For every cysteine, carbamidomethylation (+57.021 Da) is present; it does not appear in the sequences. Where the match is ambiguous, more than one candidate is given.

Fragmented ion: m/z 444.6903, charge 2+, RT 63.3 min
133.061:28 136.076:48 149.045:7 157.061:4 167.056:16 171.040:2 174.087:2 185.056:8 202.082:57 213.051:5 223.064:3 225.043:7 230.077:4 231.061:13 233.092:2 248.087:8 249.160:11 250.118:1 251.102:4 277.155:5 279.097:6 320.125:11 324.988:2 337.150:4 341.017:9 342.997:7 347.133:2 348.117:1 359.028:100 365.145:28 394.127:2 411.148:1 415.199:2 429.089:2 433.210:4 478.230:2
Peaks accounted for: b2 202.082, imm Y 136.076, b3 365.145, y1 133.061, y2-NH3 231.061, internal-YL-CO 249.160, y2 248.087, b2-NH3 185.056, internal-YD 279.097, internal-YL 277.155, y2-H2O 230.077, a3 337.150, internal-YD-CO 251.102, b3-H2O 347.133, a2 174.087, b4 478.230, y3-NH3 394.127, y3 411.148, b3-NH3 348.117
Shortlist:
- SNYLYDN | confident, 99%
Mods: none | Chemical formula: C39H53N9O15 | Precursor mass error: -0.1 ppm | Matched intensity: 56% | Bonds covered: 5 of 6 | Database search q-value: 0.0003 | Measured neutral mass: 887.366 Da

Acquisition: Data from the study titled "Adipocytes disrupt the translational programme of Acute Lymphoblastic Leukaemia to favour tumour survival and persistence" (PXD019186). Derived from Homo sapiens. Sample conditions: strain: Nalm-6; material: leukaemia cells isolated from co-culture; health: acute lymphoblastic leukaemia; medium: RPMI 1640 with 10% FBS; extract: phosphopeptides (TiO2 enrichment). The digestion used trypsin. The experiment used Q Exactive as its mass spectrometer.